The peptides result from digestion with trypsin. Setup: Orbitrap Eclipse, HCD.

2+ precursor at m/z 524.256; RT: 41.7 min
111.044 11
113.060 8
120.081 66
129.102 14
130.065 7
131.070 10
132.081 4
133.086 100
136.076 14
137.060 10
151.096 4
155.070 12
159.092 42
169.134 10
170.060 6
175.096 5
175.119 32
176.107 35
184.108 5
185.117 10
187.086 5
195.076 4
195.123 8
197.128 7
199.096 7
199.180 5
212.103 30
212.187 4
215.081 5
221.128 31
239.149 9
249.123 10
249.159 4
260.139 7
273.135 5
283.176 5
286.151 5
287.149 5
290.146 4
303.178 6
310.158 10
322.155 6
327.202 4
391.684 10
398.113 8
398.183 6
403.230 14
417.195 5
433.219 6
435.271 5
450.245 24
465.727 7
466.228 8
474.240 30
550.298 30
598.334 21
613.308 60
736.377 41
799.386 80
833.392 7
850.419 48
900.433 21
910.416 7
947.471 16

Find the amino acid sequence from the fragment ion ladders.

Precursor neutral mass is 1046.497 Da (m/z 524.256, charge state 2+).

y series (read from the C-terminus; start 19.018, water plus a proton):
y1 175.119: +156.101 = R
y2 303.178: +128.059 = Q
y3 450.245: +147.067 = F
y4 613.308: +163.063 = Y
y5 799.386: +186.078 = W
y6 900.433: +101.047 = T
The gap from the last y ion to the whole peptide (MH+) is 147.07, which corresponds to F

The match is FTWYFQR (calculated mass 1046.497 Da).

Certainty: almost certain
Labelled peaks:
120.081 → Imm-F
136.076 → Imm-Y
159.092 → Imm-W
175.119 → y(1)
221.128 → a(2)
249.123 → b(2)
286.151 → y(2)-NH3
303.178 → y(2)
391.684 → y(5)-NH3 2+
417.195 → b(3)-H2O
433.219 → y(3)-NH3
450.245 → y(3)
613.308 → y(4)
799.386 → y(5)
900.433 → y(6)